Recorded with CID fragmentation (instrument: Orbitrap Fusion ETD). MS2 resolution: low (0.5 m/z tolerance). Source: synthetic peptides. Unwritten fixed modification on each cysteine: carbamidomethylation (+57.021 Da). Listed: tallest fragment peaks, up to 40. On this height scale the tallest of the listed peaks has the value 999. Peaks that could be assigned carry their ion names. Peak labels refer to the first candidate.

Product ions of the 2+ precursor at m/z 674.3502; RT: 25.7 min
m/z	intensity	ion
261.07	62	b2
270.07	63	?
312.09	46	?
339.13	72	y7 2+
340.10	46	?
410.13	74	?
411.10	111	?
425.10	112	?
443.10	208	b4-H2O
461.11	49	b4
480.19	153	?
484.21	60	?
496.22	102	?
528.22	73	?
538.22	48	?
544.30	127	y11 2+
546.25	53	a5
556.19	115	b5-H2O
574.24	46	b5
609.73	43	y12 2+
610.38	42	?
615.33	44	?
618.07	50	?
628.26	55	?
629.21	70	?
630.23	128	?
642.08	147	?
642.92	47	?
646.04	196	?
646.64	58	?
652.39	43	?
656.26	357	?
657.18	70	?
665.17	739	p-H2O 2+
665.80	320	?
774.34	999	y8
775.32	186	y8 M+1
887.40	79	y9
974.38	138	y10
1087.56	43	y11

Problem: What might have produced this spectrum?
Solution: EMLSIPSGSGNKK [99%]

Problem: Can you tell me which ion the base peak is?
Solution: You are looking at y8 at m/z 774.34, which corresponds to the last 8 residues (PSGSGNKK), charge 1+.

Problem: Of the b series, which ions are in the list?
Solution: b2, b4 and b5.

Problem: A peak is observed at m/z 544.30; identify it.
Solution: Ion: y11 2+. m/z: 544.30. Corresponds to the last 11 residues (LSIPSGSGNKK), charge 2+.